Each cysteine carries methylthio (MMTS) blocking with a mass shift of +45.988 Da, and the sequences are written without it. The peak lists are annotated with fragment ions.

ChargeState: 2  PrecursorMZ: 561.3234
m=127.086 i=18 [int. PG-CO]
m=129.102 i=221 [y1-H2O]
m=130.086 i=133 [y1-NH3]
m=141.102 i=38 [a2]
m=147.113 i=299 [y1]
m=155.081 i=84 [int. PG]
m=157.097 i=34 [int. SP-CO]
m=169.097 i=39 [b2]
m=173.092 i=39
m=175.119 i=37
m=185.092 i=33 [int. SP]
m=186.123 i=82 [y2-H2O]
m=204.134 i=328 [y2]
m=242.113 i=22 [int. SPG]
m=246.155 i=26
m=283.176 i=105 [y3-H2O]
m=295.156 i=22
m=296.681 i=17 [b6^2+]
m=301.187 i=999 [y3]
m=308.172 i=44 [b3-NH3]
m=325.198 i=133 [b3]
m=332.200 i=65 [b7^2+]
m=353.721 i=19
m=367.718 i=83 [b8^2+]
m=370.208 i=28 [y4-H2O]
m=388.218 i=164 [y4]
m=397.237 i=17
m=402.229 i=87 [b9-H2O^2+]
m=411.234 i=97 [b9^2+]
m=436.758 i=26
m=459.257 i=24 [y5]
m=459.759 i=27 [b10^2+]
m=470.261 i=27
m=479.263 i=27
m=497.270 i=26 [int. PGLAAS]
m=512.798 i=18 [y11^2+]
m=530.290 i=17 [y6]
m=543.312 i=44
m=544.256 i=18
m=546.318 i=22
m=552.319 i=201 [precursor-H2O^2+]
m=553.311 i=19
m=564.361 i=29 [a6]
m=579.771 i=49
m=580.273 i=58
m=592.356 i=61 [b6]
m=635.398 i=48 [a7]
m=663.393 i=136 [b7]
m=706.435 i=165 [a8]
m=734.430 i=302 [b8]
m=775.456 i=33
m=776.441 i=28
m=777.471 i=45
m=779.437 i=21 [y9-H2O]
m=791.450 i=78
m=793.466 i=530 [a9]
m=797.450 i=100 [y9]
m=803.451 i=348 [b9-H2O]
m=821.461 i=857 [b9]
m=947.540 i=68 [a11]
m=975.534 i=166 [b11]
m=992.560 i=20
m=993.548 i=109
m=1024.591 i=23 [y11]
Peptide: PARPGLAASPGK (99%)
PTMs: none
Calculated monoisotopic mass: 1120.6353 Da
Precursor error: -2.7 ppm
Bonds covered: 9 of 11
Organism: Marchantia polymorpha
Neutral mass: 1120.632 Da
Order taken from the database: P4-L6

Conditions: The specimen is from Marchantia polymorpha. Enzyme: trypsin. Note that the data were acquired on Orbitrap Exploris 480 with HCD fragmentation.